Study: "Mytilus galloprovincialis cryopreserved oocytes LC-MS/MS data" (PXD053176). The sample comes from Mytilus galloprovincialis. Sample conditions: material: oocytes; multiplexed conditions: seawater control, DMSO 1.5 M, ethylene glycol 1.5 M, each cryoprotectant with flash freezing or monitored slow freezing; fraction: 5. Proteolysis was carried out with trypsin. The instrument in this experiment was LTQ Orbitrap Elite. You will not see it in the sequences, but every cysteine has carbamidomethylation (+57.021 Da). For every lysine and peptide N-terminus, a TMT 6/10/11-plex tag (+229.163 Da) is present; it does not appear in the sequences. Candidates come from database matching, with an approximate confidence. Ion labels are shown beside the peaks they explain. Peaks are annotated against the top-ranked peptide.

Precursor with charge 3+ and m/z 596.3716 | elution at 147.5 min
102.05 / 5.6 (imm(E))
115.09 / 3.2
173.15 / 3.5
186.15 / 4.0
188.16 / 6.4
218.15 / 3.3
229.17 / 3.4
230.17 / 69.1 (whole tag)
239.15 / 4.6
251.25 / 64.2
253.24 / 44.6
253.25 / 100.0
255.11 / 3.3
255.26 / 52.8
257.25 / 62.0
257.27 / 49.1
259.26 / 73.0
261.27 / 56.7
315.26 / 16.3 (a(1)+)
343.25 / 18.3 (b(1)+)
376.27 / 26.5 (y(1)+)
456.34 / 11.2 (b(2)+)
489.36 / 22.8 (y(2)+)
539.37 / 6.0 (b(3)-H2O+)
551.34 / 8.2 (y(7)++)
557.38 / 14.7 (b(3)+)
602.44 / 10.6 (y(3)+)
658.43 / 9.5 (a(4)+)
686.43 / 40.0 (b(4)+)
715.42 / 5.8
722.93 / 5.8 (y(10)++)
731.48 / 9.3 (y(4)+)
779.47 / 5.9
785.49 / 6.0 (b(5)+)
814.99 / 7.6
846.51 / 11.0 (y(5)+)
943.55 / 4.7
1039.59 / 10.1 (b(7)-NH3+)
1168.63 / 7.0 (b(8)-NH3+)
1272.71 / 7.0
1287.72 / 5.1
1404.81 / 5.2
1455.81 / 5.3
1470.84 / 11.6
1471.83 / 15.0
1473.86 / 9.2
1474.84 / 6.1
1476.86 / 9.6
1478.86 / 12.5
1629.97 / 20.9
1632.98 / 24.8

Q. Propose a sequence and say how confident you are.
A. ILTEVRDELLK (firm, 99%)